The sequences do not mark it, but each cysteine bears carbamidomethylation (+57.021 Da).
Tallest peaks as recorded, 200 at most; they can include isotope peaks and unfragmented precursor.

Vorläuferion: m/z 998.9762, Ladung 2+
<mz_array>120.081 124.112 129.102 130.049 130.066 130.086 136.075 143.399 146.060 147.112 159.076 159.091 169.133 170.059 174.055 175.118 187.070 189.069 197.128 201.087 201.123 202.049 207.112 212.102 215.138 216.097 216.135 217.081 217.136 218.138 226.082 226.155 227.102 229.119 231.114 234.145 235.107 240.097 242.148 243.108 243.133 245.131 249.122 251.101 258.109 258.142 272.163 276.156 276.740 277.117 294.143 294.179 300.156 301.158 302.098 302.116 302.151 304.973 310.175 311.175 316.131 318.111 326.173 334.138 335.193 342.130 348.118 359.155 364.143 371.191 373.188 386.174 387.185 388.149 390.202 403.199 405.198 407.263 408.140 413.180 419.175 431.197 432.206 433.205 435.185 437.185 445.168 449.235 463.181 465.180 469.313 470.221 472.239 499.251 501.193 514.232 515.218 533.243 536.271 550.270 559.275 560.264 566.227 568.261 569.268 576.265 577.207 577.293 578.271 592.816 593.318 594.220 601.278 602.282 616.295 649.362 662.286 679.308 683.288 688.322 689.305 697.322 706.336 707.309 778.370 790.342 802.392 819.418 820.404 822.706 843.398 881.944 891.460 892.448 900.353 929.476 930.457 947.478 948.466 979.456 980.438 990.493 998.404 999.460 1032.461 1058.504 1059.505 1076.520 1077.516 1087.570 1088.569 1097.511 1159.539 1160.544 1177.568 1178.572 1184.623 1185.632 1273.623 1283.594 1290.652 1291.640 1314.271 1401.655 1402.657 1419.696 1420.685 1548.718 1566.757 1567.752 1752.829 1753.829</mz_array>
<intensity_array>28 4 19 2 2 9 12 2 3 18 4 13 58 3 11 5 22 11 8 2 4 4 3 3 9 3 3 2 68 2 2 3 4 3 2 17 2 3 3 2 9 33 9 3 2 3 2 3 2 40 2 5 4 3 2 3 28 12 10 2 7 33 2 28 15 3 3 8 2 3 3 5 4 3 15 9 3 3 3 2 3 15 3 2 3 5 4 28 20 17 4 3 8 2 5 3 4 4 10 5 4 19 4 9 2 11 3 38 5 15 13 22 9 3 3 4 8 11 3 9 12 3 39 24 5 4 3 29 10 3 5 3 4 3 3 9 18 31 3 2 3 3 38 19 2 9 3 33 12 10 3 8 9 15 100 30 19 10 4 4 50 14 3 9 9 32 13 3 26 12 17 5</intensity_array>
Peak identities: 1177.57 y10; 217.14 a2; 1290.65 y11; 277.12 int. EF; 706.34 y6; 577.29 y5; 1076.52 y9; 245.13 b2; 318.11 int. MGE; 1419.70 y12; 947.48 y8; 1178.57 y10 13C; 819.42 y7; 334.14 int. GEF; 120.08 F immonium; 449.24 y4; 302.15 b3; 1566.76 y13; 707.31 b6; 187.07 int. GE; 463.18 int. GEFE; 129.10 y1-H2O; 930.46 y8-NH3; 147.11 y1; 1752.83 y15; 234.15 y2; 465.18 int. MGEF; 390.20 int. FEI; 431.20 b4; 335.19 y3; 1077.52 y9 13C; 1567.75 y13 13C; 679.31 a6; 189.07 int. MG; 403.20 a4; 130.09 y1-NH3; 929.48 y8-H2O; 249.12 int. EF-CO; 215.14 int. IT; 243.13 int. EI; 1058.50 y9-H2O; 688.32 y6-H2O; 472.24 int. ITEQ; 197.13 int. IT-H2O; 359.16 int. TEQ; 316.13 int. GEF-H2O; 1753.83 y15 13C; 159.08 int. GE-CO; 1273.62 b11-H2O; 371.19 int. EQL; 240.10 int. EQ-H2O; 216.10 int. NT; 1059.51 y9-H2O 13C; 242.15 int. QL; 432.21 y4-NH3; 1548.72 b13; 216.14 y2-H2O; 1032.46 b9-H2O; 258.11 int. EQ; 243.11 int. QN; 413.18 b4-H2O; 218.14 a2 13C; 499.25 int. QLEQ
Interpretation: IMGEFEITEQLEQNTSK - very high
Modifications: none
Calculated mass: 1995.9459 Da
Bonds covered: 15 of 16
Protein: Protein OSCP1 (Oscp1, Q8BHW2)
Protein's organism: Mus musculus
Precursor neutral mass: 1995.938 Da
Order not shown by the fragments: I1-M2

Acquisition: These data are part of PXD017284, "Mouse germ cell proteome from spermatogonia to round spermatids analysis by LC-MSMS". Sampled organism(s): Mus musculus. Recorded for this sample: material: male germ cells; time: round spermatids; fraction: fraction 1. The peptides result from digestion with trypsin. Spectra from Q Exactive HF, fragmentation method HCD.